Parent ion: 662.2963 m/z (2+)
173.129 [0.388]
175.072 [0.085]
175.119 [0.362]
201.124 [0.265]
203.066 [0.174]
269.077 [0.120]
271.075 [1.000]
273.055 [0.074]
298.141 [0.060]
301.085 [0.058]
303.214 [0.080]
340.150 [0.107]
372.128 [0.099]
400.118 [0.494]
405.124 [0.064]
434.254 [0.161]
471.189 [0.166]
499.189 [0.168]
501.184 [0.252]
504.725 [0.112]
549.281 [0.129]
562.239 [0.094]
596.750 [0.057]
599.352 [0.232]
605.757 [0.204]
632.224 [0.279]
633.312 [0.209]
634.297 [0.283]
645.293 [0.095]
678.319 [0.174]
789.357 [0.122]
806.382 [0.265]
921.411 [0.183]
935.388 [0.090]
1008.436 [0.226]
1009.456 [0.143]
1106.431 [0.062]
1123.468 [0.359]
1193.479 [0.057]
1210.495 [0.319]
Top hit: LSDSDQEDMKR (99%)
PTMs: none; Calculated monoisotopic mass: 1322.5772 Da; Share of listed intensity explained: 51%; Bond coverage: 10 of 10; Organism: Bombyx mori; Stretches of unproven order: none
Explained peaks: 175.119 y1 | 303.214 y2 | 434.254 y3 | 549.281 y4 | 678.319 y5 | 806.382 y6 | 921.411 y7 | 1008.436 y8 | 504.725 y8(2+) | 1123.468 y9 | 562.239 y9(2+) | 1210.495 y10 | 605.757 y10(2+) | 201.124 b2 | 789.357 y6-NH3 | 1106.431 y9-NH3 | 1193.479 y10-NH3 | 596.750 y10-H2O(2+) | 298.141 b3-H2O | 173.129 a2 | 175.072 internal SD-CO | 203.066 internal SD | 405.124 internal SDSD

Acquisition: Sample species: Bombyx mori. Sample details: material: whole animal; time: egg, freshly laid (white); stage: egg. The protease here was trypsin. Fragmentation by HCD; spectra measured on Orbitrap Exploris 480.